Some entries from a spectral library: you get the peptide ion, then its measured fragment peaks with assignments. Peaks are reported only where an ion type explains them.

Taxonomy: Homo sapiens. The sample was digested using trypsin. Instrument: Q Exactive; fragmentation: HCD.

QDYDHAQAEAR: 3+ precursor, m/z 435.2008
101.0721 (Intensität 366) <a1>
102.0559 (Intensität 440) <imm(E)>
110.0726 (Intensität 999) <imm(H)>
136.0788 (Intensität 915) <imm(Y)>
175.1206 (Intensität 660) <y1>
209.1056 (Intensität 188) <HA internal>
225.1004 (Intensität 176) <DH-28 internal>
227.0710 (Intensität 184) <b2-17>
229.1311 (Intensität 178) <y2-17>
246.1589 (Intensität 693) <y2>
253.0950 (Intensität 345) <DH internal>
321.1248 (Intensität 433) <b5-18(2+)>
375.2040 (Intensität 307) <y3>
391.7000 (Intensität 452) <y7(2+)>
429.1965 (Intensität 440) <precursor-18(3+)>
446.2425 (Intensität 640) <y4>
449.2163 (Intensität 341) <y8(2+)>
530.7482 (Intensität 244) <y9(2+)>
557.2805 (Intensität 220) <y5-17>
574.2922 (Intensität 483) <y5>
645.3347 (Intensität 590) <y6>
ID confidence: confident, 99%

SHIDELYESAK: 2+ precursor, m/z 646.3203
102.0563 (Intensität 61) <imm(E)>
110.0728 (Intensität 154) <imm(H)>
129.1038 (Intensität 338) <y1-18>
130.0876 (Intensität 91) <y1-17>
136.0775 (Intensität 177) <imm(Y)>
147.1147 (Intensität 192) <y1>
197.1048 (Intensität 134) <a2>
201.1261 (Intensität 188) <y2-17>
218.1524 (Intensität 112) <y2>
225.1009 (Intensität 999) <b2>
229.1221 (Intensität 51) <ID internal>
305.1858 (Intensität 148) <y3>
338.1870 (Intensität 182) <b3>
434.2325 (Intensität 84) <y4>
453.2162 (Intensität 56) <b4>
582.2608 (Intensität 61) <b5>
597.3001 (Intensität 113) <y5>
602.8033 (Intensität 114) <y10(2+)>
637.3173 (Intensität 49) <precursor-18(2+)>
695.3458 (Intensität 90) <b6>
710.3810 (Intensität 55) <y6>
839.4241 (Intensität 72) <y7>
858.4137 (Intensität 49) <b7>
954.4545 (Intensität 269) <y8>
1067.5392 (Intensität 294) <y9>
ID confidence: confident, 99%

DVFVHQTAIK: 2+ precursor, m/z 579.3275
84.0459 (Intensität 196) <imm(Q-17)>
84.0819 (Intensität 454) <imm(K-17)>
86.0976 (Intensität 999) <imm(L/I)>
101.0723 (Intensität 198) <imm(Q)>
110.0729 (Intensität 348) <imm(H)>
120.0822 (Intensität 812) <imm(F)>
129.1037 (Intensität 794) <y1-18>
130.0877 (Intensität 307) <y1-17>
147.1147 (Intensität 549) <y1>
187.1099 (Intensität 773) <a2>
215.1036 (Intensität 500) <b2>
260.2002 (Intensität 114) <y2>
266.1267 (Intensität 105) <HQ internal>
349.2070 (Intensität 318) <y6(2+)>
362.1739 (Intensität 316) <b3>
398.7465 (Intensität 102) <y7(2+)>
432.2876 (Intensität 110) <y4>
472.2780 (Intensität 338) <y8(2+)>
560.3522 (Intensität 148) <y5>
697.4047 (Intensität 562) <y6>
796.4739 (Intensität 273) <y7>
880.4426 (Intensität 123) <b8-18>
898.4445 (Intensität 101) <b8>
943.5546 (Intensität 218) <y8>
ID confidence: confident, 99%

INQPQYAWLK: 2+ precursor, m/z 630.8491
101.0722 (Intensität 673) <imm(Q)>
129.1034 (Intensität 310) <y1-18>
136.0776 (Intensität 268) <imm(Y)>
147.1147 (Intensität 376) <y1>
228.1371 (Intensität 525) <b2>
260.1990 (Intensität 198) <y2>
356.1990 (Intensität 208) <b3>
446.2841 (Intensität 166) <y3>
453.2547 (Intensität 154) <b4>
460.2221 (Intensität 156) <PQYA internal>
517.3212 (Intensität 177) <y4>
680.3846 (Intensität 185) <y5>
905.4988 (Intensität 999) <y7>
1016.5322 (Intensität 150) <y8-17>
ID confidence: confident, 99%